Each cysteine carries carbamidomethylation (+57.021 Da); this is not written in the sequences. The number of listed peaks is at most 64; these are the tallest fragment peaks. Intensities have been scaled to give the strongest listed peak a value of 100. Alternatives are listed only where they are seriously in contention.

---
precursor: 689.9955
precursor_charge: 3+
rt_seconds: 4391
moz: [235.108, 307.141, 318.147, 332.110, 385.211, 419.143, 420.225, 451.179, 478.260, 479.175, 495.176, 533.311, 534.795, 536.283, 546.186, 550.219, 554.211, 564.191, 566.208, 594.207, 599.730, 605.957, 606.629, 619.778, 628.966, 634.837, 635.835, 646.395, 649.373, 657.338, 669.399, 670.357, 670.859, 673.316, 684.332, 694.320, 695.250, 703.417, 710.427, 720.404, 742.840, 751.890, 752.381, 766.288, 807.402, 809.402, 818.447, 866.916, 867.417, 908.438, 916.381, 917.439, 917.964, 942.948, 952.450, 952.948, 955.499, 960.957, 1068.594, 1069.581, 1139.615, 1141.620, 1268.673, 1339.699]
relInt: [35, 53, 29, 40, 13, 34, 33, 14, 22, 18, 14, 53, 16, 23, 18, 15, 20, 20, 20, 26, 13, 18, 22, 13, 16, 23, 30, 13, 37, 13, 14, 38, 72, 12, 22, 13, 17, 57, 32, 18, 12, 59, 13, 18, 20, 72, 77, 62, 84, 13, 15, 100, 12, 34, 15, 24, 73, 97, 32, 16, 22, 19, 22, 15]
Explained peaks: -
Candidate peptides: unidentified

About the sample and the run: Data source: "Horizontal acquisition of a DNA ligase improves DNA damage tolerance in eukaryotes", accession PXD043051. The sample comes from Adineta vaga. Recorded for this sample: material: whole animal soluble protein extract. The sample was digested using trypsin. Data were collected on timsTOF Pro.